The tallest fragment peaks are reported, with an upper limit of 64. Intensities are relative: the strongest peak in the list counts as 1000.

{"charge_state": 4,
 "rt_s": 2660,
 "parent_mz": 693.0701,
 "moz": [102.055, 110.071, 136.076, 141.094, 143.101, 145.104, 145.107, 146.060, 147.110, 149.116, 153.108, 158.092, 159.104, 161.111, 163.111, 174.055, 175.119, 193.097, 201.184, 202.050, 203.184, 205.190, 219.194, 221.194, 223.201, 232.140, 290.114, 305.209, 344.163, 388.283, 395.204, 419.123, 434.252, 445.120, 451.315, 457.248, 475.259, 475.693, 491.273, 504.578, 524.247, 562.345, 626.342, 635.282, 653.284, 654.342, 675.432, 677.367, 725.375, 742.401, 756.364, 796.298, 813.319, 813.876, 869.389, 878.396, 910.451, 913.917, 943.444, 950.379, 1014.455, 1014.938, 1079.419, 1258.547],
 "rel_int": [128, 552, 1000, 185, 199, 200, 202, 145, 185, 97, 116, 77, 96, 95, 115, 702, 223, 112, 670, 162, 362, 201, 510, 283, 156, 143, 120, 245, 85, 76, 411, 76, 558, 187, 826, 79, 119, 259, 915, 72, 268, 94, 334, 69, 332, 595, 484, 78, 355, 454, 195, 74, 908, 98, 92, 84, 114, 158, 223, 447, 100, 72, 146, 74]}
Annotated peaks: 175.119: y1+ +R, 232.140: y2+ +G, 395.204: y3+ +Y, 524.247: y4+ +E, 653.284: y5+ +E, 813.319: y6+ +C(cam), 950.379: y7+ +H, 475.693: y7++, 1079.419: y8+ +E, 756.364: y9++ +K(itraq8), 504.578: y9+++, 813.876: y10++ +D, 878.396: y11++ +E, 913.917: y12++ +A, 434.252: b1+ +(itraq8)-E, 491.273: b2+ +G, 654.342: b3+ +Y, 725.375: b4+ +A, 943.444: b5+ +W(diox), 1258.547: b8+ +AED, 910.451: b10++ +K(itraq8)E, 158.092: y1-NH3+, 635.282: y5-H2O+, 796.298: y6-NH3+, 869.389: y11-H2O++, 626.342: a3+, 290.114: int AW(diox), 419.123: int C(cam)EE, 562.345: int K(itraq8)E, 677.367: int EDK(itraq8), 102.055: immonium E, 110.071: immonium H, 136.076: immonium Y, 305.209: intact tag
Proposed sequence: (itraq8)-EGYAW(diox)AEDK(itraq8)EHC(cam)EEYGR
Estimated probability: 0.90
Chemical formula: C105[13C]14H173N31[15N]2O41S; Theoretical neutral mass: 2768.2598 Da; Error: -3.1 ppm; Share of listed intensity explained: 57%; Bonds covered: 16 of 16; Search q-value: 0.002

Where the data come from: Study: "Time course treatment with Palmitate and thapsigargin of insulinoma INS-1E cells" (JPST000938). Biological source: Rattus rattus. Protease: trypsin. Fragmentation by HCD; spectra measured on LTQ Orbitrap Velos.